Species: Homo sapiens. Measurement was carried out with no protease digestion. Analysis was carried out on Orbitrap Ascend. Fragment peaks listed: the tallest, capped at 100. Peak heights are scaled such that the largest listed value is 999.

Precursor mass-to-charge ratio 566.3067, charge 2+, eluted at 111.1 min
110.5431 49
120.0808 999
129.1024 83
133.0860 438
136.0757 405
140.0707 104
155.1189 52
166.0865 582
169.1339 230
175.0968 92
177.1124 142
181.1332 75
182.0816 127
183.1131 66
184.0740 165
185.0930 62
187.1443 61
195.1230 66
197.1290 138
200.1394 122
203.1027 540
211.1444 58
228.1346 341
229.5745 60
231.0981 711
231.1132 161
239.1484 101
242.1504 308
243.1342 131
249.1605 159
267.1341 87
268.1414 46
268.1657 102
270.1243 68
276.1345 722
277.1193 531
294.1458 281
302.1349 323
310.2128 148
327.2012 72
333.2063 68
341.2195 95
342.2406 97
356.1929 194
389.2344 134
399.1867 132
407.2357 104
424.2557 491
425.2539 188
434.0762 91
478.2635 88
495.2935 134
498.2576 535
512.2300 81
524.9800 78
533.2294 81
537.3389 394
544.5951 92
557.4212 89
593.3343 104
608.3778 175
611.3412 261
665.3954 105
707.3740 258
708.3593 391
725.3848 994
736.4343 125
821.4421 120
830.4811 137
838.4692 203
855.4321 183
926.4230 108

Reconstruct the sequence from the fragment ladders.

Charge 2+ and m/z 566.3067 put the neutral mass of the precursor at 1130.599 Da.

Take water plus a proton (19.018) as the start and read the y series from the C-terminus:
y1 166.0865: +147.0687 = F
y2 294.1458: +128.0593 = Q
y(n) 830.4811: +536.3353 = a gap of unknown composition
Step from the final y ion to the whole peptide (MH+): 301.13 = a gap (could be D + W, in either order)

b ladder, read from the N-terminal end, beginning with a proton (1.007):
b2 231.0981: +230.0908 = a gap (could be E + T, or M + V, in either order)
b3 302.1349: +71.0368 = A
b4 399.1867: +97.0518 = P
b5 498.2576: +99.0709 = V
b6 611.3412: +113.0836 = L/I
b7 725.3848: +114.0436 = N
b8 838.4692: +113.0844 = L/I
The whole peptide (MH+ - H2O) lies 275.13 above the last b ion, matching a gap (could be F + Q, or K + M(+15.99), in either order)

Combined: {230.0908}APVLNLQF. These steps give only the mass of each gap. Read L as L or I.

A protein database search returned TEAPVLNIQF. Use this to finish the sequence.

230.0908: TE, 230.090 by calculation
The peptide's calculated mass is 1130.597 Da.

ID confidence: 99%
Explained peaks: y(1) at 166.0865, y(2) at 294.1458, y(7) at 830.4811, b(2) at 231.0981, b(3) at 302.1349, b(4) at 399.1867, b(5) at 498.2576, b(6) at 611.3412, b(7) at 725.3848, b(8) at 838.4692, y(2)-H2O at 276.1345, y(2)-NH3 at 277.1193, b(6)-H2O at 593.3343, b(7)-H2O at 707.3740, b(7)-NH3 at 708.3593, b(8)-NH3 at 821.4421, a(2) at 203.1027, int. PV-CO at 169.1339, int. PV at 197.1290, int. LN-CO at 200.1394, int. LN at 228.1346, int. IQ at 242.1504, int. APV at 268.1657, int. PVL at 310.2128, int. VLN at 327.2012, int. LNI at 341.2195, int. NIQ at 356.1929, int. PVLN at 424.2557, int. PVLNI at 537.3389, int. PVLNIQ at 665.3954, imm(F) at 120.0808